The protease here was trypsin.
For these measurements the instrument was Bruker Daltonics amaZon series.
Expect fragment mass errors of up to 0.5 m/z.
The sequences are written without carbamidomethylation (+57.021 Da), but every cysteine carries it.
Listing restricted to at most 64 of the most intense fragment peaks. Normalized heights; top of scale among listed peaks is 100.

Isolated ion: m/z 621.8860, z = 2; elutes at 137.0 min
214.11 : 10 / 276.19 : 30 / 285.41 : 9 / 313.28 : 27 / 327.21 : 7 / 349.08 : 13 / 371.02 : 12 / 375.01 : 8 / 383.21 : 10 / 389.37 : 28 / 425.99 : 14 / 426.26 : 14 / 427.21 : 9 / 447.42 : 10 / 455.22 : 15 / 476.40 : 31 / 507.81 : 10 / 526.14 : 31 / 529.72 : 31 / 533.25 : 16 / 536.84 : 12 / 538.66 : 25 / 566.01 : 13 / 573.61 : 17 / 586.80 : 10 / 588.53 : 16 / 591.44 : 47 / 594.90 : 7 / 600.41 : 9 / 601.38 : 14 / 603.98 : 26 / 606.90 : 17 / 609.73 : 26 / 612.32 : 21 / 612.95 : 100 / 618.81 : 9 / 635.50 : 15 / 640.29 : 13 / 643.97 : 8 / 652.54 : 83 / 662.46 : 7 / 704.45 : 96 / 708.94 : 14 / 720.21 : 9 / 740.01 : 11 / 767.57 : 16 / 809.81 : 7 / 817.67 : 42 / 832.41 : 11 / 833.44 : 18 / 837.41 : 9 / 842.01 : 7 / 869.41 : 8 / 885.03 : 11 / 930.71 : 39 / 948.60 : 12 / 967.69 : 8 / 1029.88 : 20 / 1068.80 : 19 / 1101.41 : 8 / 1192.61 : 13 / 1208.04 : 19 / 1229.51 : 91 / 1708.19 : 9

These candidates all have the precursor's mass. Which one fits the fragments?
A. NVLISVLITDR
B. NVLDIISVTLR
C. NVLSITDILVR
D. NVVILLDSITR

NVVILLDSITR, choice D.

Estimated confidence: high, 99%
Assignments:
214.11,b2
276.19,y2
285.41,a3
313.28,b3
389.37,y3
426.26,b4
476.40,y4
591.44,y5
612.95,precursor-18^2
635.50,b6-17
652.54,b6
704.45,y6
767.57,b7
817.67,y7
930.71,y8
967.69,b9
1029.88,y9
1068.80,b10